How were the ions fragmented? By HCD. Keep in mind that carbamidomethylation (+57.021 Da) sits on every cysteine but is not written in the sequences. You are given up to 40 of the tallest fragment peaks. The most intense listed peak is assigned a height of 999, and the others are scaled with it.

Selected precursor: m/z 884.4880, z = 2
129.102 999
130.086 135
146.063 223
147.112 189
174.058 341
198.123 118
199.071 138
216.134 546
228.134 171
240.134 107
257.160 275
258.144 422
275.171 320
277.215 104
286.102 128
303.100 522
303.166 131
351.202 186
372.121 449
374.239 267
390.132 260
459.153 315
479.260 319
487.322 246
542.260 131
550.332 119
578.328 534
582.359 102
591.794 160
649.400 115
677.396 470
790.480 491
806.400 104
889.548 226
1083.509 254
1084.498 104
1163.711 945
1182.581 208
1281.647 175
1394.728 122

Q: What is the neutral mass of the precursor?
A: Using (m/z − 1.00728) × 2, the mass is 1766.961 Da.

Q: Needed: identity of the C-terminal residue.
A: That is lysine (K).

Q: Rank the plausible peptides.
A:
- (ac)-MESSKPGPVQVVLVQK	near certain

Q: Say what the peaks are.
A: [(129.10, "y1-H2O"), (130.09, "y1-NH3"), (146.06, "a1"), (147.11, "y1"), (174.06, "b1"), (198.12, "int. SK-H2O"), (216.13, "int. SK"), (228.13, "int. VQ"), (257.16, "y2-H2O"), (258.14, "y2-NH3"), (275.17, "y2"), (303.10, "b2"), (303.17, "int. SSK"), (351.20, "int. PGPV"), (372.12, "b3-H2O"), (374.24, "y3"), (390.13, "b3"), (459.15, "b4-H2O"), (479.26, "int. PGPVQ"), (487.32, "y4"), (542.26, "b10^2+"), (578.33, "int. PGPVQV"), (582.36, "y11^2+"), (591.79, "b11^2+"), (1083.51, "b10"), (1163.71, "y11"), (1182.58, "b11"), (1281.65, "b12"), (1394.73, "b13")]